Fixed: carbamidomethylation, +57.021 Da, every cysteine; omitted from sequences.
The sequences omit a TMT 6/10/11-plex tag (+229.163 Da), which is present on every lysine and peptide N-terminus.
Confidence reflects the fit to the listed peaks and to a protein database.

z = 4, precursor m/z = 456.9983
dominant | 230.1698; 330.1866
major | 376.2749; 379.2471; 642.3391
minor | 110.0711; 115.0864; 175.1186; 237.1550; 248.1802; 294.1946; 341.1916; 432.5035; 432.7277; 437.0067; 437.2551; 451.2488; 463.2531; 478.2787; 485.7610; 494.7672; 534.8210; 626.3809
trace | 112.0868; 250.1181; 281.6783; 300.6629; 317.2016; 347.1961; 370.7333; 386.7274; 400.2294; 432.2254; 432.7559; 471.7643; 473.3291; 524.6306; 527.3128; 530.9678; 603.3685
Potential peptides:
1) SRADLES[Phospho]PQRK [99%]
PTMs: phosphorylation on S7
Formula: C68[13C]8H132N21[15N]2O26P
Monoisotopic mass: 1823.9661 Da
Matched intensity: 62%
Backbone bonds with an ion: 7 of 10
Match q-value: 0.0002
Taxon: Homo sapiens
Measured neutral mass: 1823.964 Da
Residues whose order the peaks leave open: A3-D4, P8-R10
Annotated peaks: imm R-NH3 = 112.0868; whole tag = 230.1698; b2++ = 237.1550; b1 = 317.2016; b4++ = 330.1866; y4-NH3++ = 370.7333; y1 = 376.2749; y4++ = 379.2471; b5++ = 386.7274; precursor-H3PO4++++ = 432.5035; precursor-H3PO4++++ iso1 = 432.7559; b6++ = 451.2488; y6-H3PO4++ = 478.2787; b7-H3PO4++ = 485.7610; b3-NH3 = 527.3128; y7-H3PO4++ = 534.8210; b4-NH3 = 642.3391

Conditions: This sample is of Homo sapiens origin. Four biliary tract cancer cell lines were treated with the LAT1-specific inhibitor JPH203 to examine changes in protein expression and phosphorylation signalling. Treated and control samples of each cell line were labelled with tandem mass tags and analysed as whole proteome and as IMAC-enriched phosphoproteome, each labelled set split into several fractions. Sample conditions: strain: HuCCT1; material: biliary tract cancer cells; extract: IMAC phosphopeptide enrichment. Peptides were produced with trypsin as the protease. The instrument used was Q Exactive.